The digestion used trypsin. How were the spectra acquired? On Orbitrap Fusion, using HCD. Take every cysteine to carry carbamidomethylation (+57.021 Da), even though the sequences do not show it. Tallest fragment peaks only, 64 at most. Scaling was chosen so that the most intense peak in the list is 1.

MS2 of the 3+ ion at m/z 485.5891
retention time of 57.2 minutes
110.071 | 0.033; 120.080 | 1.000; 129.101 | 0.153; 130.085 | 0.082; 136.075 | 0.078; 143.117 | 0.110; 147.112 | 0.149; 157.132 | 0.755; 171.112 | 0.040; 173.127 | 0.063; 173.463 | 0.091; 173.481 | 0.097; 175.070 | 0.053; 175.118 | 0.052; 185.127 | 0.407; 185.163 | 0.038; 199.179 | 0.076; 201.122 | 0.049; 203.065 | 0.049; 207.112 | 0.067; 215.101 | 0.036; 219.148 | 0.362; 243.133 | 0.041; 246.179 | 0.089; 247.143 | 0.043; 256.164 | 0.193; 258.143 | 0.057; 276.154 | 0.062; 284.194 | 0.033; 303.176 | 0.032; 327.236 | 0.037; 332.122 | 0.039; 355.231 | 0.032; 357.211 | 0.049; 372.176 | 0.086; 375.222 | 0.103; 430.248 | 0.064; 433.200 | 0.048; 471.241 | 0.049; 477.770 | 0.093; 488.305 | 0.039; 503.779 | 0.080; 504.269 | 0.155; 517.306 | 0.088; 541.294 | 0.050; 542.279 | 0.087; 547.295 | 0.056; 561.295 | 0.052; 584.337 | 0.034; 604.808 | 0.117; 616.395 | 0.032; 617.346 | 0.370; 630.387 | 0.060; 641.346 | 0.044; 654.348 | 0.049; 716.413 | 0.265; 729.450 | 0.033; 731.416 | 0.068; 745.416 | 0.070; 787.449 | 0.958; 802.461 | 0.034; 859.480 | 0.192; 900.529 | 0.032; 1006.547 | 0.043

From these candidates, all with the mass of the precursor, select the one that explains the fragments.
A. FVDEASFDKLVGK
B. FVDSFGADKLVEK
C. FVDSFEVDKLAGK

Answer B: FVDSFGADKLVEK. b and y ions matched in the spectrum: 5 for A, 14 for B and 9 for C.

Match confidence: near certain
Assigned peaks: 120.080: F immonium, 129.101: y1-H2O, 130.085: y1-NH3, 147.112: y1, 219.148: a2, 247.143: b2, 258.143: y2-H2O, 276.154: y2, 357.211: y3-H2O, 375.222: y3, 430.248: y8^2+, 488.305: y4, 503.779: y9^2+, 547.295: y10^2+, 604.808: y11^2+, 616.395: y5, 654.348: y12^2+, 802.461: y7, 859.480: y8, 1006.547: y9